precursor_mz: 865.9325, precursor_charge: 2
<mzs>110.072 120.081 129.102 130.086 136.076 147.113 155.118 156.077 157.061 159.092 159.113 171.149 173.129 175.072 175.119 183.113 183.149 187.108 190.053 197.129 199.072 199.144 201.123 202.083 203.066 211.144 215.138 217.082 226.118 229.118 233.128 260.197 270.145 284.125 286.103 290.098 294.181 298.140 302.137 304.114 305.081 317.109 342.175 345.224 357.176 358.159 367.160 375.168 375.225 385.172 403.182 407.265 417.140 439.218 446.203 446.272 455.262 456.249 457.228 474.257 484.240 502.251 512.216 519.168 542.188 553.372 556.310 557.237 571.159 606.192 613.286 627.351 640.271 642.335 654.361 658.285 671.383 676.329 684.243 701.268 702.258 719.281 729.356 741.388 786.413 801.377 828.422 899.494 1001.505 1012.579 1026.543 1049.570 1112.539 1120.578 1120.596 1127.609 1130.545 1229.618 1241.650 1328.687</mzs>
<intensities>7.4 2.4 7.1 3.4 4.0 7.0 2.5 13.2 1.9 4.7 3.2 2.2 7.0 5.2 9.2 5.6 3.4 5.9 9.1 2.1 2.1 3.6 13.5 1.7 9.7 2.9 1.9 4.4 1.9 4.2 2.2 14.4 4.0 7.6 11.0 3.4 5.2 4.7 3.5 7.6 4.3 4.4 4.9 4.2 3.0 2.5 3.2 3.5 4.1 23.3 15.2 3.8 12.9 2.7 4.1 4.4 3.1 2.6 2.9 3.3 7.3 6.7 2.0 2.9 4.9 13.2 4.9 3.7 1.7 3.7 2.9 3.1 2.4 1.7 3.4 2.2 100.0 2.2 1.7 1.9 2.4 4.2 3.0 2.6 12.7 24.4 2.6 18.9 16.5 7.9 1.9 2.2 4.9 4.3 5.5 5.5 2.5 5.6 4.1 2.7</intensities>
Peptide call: LSSDSNDILDPQTGLR
ID confidence: firm, 99%
Lower-ranked matches: nothing close
Modifications: none
Monoisotopic mass: 1729.8483 Da
Precursor error: +1.3 ppm
Matched intensity: 45%
Backbone bonds with an ion: 11 of 15
Assigned peaks: internal SS-H2O at 157.061, a2 at 173.129, internal SS at 175.072, y1 at 175.119, b2-H2O at 183.113, b2 at 201.123, internal SN at 202.083, internal SD at 203.066, internal PQ at 226.118, internal DI at 229.118, b3-H2O at 270.145, internal SSD at 290.098, internal DSN at 317.109, y3 at 345.224, b4-H2O at 385.172, b4 at 403.182, y4 at 446.272, internal NDIL at 456.249, internal DILD at 457.228, y6-NH3 at 654.361, y6 at 671.383, b7-H2O at 701.268, b7-NH3 at 702.258, b7 at 719.281, y7 at 786.413, y8 at 899.494, y9 at 1012.579, y10 at 1127.609, y11 at 1241.650, y12 at 1328.687

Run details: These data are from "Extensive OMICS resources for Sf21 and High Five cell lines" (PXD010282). Species in the dataset: Spodoptera frugiperda and Trichoplusia ni. Sample details: strain: Sf21; material: cells; extract: tryptic peptides, high pH reversed-phase prefractionated; method: MaxQuant Andromeda peak list, HCD FTMS. enzyme=trypsin. Fragment m/z values are singly charged equivalents where a charge could be assigned, and as recorded otherwise.